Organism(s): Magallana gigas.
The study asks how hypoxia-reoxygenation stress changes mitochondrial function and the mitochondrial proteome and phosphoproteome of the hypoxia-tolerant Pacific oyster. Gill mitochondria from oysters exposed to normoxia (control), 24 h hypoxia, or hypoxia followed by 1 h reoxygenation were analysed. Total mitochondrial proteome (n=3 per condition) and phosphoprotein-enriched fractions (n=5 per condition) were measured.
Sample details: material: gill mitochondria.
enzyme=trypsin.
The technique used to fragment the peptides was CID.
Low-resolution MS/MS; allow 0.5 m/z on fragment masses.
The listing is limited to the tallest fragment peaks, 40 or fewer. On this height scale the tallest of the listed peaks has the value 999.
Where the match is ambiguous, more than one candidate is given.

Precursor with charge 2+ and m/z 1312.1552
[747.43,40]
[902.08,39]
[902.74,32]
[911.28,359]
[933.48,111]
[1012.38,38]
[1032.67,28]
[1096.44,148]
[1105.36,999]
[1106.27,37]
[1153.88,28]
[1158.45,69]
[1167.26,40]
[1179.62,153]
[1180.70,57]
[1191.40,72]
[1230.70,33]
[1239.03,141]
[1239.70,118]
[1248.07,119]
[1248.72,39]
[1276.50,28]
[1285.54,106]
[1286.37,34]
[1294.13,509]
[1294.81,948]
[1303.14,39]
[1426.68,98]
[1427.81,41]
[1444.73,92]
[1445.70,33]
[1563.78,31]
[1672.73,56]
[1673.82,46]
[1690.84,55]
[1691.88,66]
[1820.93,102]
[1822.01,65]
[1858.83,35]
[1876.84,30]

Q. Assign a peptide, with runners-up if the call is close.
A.
- ELGDSVSDEKLRDFVWNTLQSGK (0.99)

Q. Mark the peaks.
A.
ion	m/z
y19^2	1105.36
y11	1294.81
y15^2	911.28
y10	1179.62
y22^2	1248.07
y8	933.48
y15	1820.93
b13-H2O	1426.68
b13	1444.73
y14	1691.88
y15 iso1	1822.01
y10 iso1	1180.70
b15-H2O	1672.73
b15	1690.84
y7	747.43
prec-H2O^2	1303.14
y15-H2O^2	902.08
b16-H2O	1858.83
b13 iso1	1445.70
b16	1876.84
y9	1032.67

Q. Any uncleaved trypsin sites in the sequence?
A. Cleavage did not occur after K10 and R12; the total is 2.

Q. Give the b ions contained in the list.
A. b13, b15 and b16.

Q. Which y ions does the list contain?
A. y7, y8, y9, y10, y11, y14, y15, y19 and y22.

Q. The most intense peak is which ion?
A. m/z 1105.36 is due to y19^2, that is, the last 19 residues (SVSDEKLRDFVWNTLQSGK), charge 2+.